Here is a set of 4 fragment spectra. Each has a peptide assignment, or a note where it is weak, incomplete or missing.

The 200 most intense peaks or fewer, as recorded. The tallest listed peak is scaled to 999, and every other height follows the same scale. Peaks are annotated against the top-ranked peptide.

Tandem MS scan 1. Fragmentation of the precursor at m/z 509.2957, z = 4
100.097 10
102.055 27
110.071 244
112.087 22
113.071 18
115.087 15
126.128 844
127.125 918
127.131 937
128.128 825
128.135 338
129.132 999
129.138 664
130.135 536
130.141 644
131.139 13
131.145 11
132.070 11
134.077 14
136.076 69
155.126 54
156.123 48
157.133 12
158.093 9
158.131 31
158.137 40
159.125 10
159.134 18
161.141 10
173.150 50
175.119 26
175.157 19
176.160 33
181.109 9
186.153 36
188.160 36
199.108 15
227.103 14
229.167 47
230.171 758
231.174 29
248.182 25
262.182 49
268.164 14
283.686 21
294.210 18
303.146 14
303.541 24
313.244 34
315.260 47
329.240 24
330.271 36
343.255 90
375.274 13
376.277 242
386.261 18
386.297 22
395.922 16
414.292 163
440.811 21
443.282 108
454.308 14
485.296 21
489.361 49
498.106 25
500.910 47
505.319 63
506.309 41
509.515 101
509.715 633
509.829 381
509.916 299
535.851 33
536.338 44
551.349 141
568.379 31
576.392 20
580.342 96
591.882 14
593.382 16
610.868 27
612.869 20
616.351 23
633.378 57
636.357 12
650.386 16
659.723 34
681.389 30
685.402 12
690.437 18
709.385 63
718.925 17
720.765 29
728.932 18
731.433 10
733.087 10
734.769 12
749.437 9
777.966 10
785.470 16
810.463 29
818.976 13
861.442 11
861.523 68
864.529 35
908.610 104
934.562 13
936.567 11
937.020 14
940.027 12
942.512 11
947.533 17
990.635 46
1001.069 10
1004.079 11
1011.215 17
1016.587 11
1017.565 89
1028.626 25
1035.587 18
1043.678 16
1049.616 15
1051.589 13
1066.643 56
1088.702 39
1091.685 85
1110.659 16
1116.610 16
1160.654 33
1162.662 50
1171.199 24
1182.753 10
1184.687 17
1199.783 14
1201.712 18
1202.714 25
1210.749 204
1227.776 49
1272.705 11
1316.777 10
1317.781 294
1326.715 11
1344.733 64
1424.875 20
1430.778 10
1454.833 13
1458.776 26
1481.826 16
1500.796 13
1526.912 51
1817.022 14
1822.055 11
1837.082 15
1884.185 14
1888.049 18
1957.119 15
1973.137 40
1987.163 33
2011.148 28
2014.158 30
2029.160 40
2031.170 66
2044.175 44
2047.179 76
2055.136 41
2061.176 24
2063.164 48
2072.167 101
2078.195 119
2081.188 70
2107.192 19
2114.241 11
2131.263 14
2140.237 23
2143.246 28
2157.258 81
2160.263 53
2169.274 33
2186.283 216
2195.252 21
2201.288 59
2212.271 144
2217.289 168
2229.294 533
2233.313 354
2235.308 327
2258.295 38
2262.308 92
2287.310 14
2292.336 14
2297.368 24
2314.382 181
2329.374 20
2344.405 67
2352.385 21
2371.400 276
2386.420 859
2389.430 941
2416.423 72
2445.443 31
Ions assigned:
| m/z | ion |
|---|---|
| 376.277 | y1 +K[TMT6plex] |
| 489.361 | y2 +L |
| 576.392 | y3 +S |
| 690.437 | y4 +N |
| 1454.833 | y8 |
| 329.240 | b1 +[TMT6plex]-V |
| 443.282 | b2 +N |
| 580.342 | b3 +H |
| 709.385 | b4 +E |
| 1066.643 | b5 +K[TMT6plex] |
| 1344.733 | b7 +YD |
| 1458.776 | b8 +N |
| 1049.616 | b5-NH3 |
| 1326.715 | b7-H2O |
| 681.389 | a4 |
| 1430.778 | a8 |
| 102.055 | immonium E |
| 110.071 | immonium H |
| 136.076 | immonium Y |
| 230.171 | whole tag |
| 126.128 | tag reporter |
| 127.125 | tag reporter |
| 127.131 | tag reporter |
| 128.128 | tag reporter |
| 128.135 | tag reporter |
| 129.132 | tag reporter |
| 129.138 | tag reporter |
| 130.135 | tag reporter |
| 130.141 | tag reporter |
| 131.139 | tag reporter |
| 131.145 | tag reporter |
| 231.174 | whole tag iso1 |
Sequence: [TMT6plex]-VNHEK[TMT6plex]YDNSLK[TMT6plex]
Estimated confidence: 0.90
Elemental formula: C82[13C]12H151N20[15N]3O26
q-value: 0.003
Organism: Homo sapiens

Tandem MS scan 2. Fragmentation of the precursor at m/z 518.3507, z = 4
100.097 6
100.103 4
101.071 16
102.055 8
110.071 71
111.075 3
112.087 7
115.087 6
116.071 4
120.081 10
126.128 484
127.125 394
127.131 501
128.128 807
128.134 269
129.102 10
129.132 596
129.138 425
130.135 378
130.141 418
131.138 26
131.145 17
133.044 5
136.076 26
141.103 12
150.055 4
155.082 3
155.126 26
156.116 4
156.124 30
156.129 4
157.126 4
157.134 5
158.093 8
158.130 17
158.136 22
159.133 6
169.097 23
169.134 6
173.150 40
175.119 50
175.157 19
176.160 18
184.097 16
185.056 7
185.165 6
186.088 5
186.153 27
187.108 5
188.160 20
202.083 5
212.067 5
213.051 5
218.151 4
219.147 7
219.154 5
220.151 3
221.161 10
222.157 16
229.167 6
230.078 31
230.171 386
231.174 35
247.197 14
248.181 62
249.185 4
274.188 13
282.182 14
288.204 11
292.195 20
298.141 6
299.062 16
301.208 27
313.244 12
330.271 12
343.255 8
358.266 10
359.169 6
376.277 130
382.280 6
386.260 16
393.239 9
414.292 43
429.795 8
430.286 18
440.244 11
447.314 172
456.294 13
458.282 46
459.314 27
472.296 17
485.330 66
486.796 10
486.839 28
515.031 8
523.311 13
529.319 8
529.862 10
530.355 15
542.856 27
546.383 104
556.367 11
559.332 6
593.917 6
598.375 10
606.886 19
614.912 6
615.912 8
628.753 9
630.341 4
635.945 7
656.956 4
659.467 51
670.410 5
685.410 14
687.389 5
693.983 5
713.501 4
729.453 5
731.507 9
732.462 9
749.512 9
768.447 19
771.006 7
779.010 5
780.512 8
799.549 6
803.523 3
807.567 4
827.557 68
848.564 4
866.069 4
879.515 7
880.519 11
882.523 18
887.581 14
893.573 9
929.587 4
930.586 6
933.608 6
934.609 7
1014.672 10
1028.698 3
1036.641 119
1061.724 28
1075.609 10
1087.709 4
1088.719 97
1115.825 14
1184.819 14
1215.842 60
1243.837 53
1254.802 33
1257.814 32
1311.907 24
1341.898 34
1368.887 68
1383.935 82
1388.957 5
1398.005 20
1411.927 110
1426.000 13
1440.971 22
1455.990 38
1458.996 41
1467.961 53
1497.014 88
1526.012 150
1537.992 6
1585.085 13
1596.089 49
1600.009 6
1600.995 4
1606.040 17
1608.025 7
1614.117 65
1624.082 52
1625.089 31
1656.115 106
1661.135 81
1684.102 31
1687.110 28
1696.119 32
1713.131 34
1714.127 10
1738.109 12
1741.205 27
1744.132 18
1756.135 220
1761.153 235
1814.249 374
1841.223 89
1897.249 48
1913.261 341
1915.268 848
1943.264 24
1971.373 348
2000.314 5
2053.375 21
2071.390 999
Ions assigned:
| m/z | ion |
|---|---|
| 376.277 | y1 +K[TMT6plex] |
| 447.314 | y2 +A |
| 546.383 | y3 +V |
| 659.467 | y4 +L |
| 827.557 | y6 +PA |
| 1184.819 | y7 +K[TMT6plex] |
| 458.282 | b1 +[TMT6plex]-K[Succinyl] |
| 529.319 | b2 +A |
| 1243.837 | b4 +K[TMT6plex]K[TMT6plex] |
| 1411.927 | b6 +PA |
| 1624.082 | b8 +LV |
| 358.266 | y1-H2O |
| 1596.089 | y9-NH3 |
| 430.286 | a1 |
| 1215.842 | a4 |
| 1383.935 | a6 |
| 230.171 | whole tag |
| 126.128 | tag reporter |
| 127.125 | tag reporter |
| 127.131 | tag reporter |
| 128.128 | tag reporter |
| 128.134 | tag reporter |
| 129.132 | tag reporter |
| 129.138 | tag reporter |
| 130.135 | tag reporter |
| 130.141 | tag reporter |
| 131.138 | tag reporter |
| 131.145 | tag reporter |
| 231.174 | whole tag iso1 |
| 1625.089 | b8 iso1 |
Sequence: [TMT6plex]-K[Succinyl]AK[TMT6plex]K[TMT6plex]PALVAK[TMT6plex]
Estimated confidence: 0.40
Not ruled out: something unlisted, probability 0.60

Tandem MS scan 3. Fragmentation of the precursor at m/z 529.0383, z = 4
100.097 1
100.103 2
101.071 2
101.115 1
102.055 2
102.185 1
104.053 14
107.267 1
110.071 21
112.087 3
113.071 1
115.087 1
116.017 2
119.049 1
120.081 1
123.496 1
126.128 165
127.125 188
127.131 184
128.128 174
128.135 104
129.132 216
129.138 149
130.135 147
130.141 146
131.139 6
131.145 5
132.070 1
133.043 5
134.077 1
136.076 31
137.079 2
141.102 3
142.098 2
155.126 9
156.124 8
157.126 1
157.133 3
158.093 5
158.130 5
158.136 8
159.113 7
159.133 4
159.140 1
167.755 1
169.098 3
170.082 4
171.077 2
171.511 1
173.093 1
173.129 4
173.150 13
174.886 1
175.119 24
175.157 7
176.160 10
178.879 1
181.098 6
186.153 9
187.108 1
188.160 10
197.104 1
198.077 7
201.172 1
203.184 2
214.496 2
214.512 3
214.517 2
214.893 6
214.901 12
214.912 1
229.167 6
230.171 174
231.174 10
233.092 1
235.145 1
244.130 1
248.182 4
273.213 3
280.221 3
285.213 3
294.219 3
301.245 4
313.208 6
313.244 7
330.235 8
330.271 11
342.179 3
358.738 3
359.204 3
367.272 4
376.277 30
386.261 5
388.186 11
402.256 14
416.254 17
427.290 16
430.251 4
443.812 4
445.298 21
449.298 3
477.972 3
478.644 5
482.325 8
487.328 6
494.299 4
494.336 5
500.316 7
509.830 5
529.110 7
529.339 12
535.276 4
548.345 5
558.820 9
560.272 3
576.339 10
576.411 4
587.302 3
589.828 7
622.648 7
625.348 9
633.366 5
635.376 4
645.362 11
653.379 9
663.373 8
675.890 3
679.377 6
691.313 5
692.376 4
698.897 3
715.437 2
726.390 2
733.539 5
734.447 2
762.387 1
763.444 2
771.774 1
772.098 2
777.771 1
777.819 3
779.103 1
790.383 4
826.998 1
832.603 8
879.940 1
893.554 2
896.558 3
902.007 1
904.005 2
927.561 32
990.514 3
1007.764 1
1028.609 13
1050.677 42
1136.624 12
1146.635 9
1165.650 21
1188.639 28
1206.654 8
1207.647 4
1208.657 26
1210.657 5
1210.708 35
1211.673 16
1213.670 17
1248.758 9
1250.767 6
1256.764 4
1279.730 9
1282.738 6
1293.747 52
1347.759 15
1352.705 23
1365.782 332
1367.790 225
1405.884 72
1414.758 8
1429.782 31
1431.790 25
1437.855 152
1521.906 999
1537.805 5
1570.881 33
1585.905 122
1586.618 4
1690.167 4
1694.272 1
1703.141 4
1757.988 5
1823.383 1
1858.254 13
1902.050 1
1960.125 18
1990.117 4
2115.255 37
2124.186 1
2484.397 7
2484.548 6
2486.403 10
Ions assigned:
| m/z | ion |
|---|---|
| 175.119 | y1 +R |
| 359.204 | y3 +PS |
| 358.738 | y4²⁺ +K[TMT6plex] |
| 927.561 | y6 +PN |
| 1028.609 | y7 +T |
| 1188.639 | y8 +C[Carbamidomethyl] |
| 1537.805 | y11 +SVY |
| 445.298 | b2 +K[TMT6plex]S |
| 576.339 | b3 +M |
| 663.373 | b4 +S |
| 158.093 | y1-NH3 |
| 342.179 | y3-NH3 |
| 427.290 | b2-H2O |
| 645.362 | b4-H2O |
| 330.271 | a1 |
| 548.345 | a3 |
| 635.376 | a4 |
| 104.053 | immonium M |
| 112.087 | immonium R-NH3 |
| 133.043 | immonium C(cam) |
| 136.076 | immonium Y |
| 230.171 | whole tag |
| 126.128 | tag reporter |
| 127.125 | tag reporter |
| 127.131 | tag reporter |
| 128.128 | tag reporter |
| 128.135 | tag reporter |
| 129.132 | tag reporter |
| 129.138 | tag reporter |
| 130.135 | tag reporter |
| 130.141 | tag reporter |
| 131.139 | tag reporter |
| 131.145 | tag reporter |
| 137.079 | immonium Y iso1 |
| 231.174 | whole tag iso1 |
Sequence: K[TMT6plex]SMSVYC[Carbamidomethyl]TPNK[TMT6plex]PSR
Estimated confidence: 0.55
Not ruled out: [TMT6plex]-KSMSVYC[Carbamidomethyl]TPNK[TMT6plex]PSR, probability 0.35
Organism: Homo sapiens

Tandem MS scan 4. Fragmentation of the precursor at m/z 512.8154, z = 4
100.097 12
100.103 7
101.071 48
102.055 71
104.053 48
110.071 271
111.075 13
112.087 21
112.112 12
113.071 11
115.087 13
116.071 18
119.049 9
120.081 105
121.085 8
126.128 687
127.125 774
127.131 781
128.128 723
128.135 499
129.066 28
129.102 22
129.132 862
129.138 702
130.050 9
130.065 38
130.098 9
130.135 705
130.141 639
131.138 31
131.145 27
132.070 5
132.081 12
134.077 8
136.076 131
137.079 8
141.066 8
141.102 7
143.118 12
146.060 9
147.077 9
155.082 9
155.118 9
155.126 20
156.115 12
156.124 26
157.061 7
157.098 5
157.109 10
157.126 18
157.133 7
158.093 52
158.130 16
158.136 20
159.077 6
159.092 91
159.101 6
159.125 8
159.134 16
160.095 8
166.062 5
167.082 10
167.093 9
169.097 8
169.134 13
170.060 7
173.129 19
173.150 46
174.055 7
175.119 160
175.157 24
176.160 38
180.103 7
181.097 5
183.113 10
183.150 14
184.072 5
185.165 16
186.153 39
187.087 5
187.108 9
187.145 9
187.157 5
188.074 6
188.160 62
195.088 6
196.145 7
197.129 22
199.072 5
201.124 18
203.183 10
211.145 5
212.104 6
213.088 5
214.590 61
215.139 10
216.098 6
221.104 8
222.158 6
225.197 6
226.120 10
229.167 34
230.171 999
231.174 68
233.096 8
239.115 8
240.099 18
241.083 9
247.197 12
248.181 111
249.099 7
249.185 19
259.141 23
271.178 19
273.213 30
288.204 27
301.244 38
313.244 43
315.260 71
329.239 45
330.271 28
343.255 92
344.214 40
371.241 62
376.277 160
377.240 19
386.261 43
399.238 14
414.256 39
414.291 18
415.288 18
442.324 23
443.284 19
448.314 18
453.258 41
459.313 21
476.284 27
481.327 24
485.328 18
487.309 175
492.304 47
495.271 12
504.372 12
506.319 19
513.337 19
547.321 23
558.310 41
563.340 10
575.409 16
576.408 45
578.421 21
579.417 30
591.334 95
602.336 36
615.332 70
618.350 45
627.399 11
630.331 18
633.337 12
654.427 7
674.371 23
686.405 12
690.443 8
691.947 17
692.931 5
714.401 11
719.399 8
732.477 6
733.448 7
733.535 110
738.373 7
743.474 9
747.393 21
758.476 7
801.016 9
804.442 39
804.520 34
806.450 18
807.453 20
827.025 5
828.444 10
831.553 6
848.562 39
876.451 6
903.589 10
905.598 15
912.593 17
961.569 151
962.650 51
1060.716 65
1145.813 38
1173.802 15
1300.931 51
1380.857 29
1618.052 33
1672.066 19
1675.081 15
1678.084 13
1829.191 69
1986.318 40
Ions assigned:
| m/z | ion |
|---|---|
| 376.277 | y1 +K[TMT6plex] |
| 733.535 | y2 +K[TMT6plex] |
| 848.562 | y3 +D |
| 481.327 | y4²⁺ +L |
| 1060.716 | y5 +V |
| 1173.802 | y6 +L |
| 487.309 | b2 +K[TMT6plex]E |
| 618.350 | b3 +M |
| 747.393 | b4 +E |
| 330.271 | a1 |
| 459.313 | a2 |
| 719.399 | a4 |
| 101.071 | immonium Q |
| 102.055 | immonium E |
| 104.053 | immonium M |
| 230.171 | whole tag |
| 126.128 | tag reporter |
| 127.125 | tag reporter |
| 127.131 | tag reporter |
| 128.128 | tag reporter |
| 128.135 | tag reporter |
| 129.132 | tag reporter |
| 129.138 | tag reporter |
| 130.135 | tag reporter |
| 130.141 | tag reporter |
| 131.138 | tag reporter |
| 131.145 | tag reporter |
| 231.174 | whole tag iso1 |
Sequence: K[TMT6plex]EMEQLVLDK[TMT6plex]K[TMT6plex]
Estimated confidence: 0.85
Not ruled out: something unlisted, probability 0.15
Elemental formula: C83[13C]12H165N18[15N]3O25S
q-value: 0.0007
Organism: Homo sapiens

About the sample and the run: The origin of the sample is Homo sapiens. The digest was prepared with trypsin. The experiment used Q Exactive HF-X as its mass spectrometer. Peaks come from MaxQuant's processed lists, in which most multiply charged fragments are given as 1+.